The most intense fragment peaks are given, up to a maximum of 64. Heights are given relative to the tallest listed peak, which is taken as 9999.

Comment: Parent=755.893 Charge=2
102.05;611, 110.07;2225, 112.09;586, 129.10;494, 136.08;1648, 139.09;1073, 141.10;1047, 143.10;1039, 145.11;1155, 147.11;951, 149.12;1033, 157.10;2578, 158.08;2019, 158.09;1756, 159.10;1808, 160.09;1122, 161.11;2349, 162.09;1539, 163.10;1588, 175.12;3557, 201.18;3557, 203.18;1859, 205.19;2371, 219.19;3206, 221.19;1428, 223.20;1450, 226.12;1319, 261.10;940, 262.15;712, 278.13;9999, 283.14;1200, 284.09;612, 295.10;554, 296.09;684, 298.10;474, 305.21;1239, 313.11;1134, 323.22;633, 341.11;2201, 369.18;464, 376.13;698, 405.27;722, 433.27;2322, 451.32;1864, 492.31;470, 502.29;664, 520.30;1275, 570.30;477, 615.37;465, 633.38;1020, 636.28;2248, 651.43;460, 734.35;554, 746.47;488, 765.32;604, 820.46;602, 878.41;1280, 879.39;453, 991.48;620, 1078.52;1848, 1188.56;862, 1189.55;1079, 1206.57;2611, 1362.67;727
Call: (itraq8)-QSIIEGSVDCR - 0.99
Modifications: an iTRAQ 8-plex tag on the N-terminus; Elemental formula: C55[13C]7H107N18[15N]O22S; Calculated monoisotopic mass: 1509.7764 Da; Matched intensity: 37%; Bonds covered: 7 of 10; Species: Phaeodactylum tricornutum; Precursor neutral mass: 1509.771 Da; Order not fixed by the main ion series: G6-D9
Labelled peaks:
102.05 → Imm-E
112.09 → Imm-R-17
158.09 → y1-17
175.12 → y1
261.10 → y2-17
278.13 → y2
305.21 → intact tag
376.13 → y3-17
405.27 → a1
433.27 → b1
492.31 → a2
502.29 → b2-18
520.30 → b2
615.37 → b3-18
633.38 → b3
636.28 → y6
746.47 → b4
765.32 → y7
878.41 → y8
991.48 → y9
1078.52 → y10

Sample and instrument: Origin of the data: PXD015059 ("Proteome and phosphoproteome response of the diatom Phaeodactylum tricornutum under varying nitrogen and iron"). Sample: Phaeodactylum tricornutum. Digestion was done with trypsin. The mass spectrometer was LTQ Orbitrap Velos.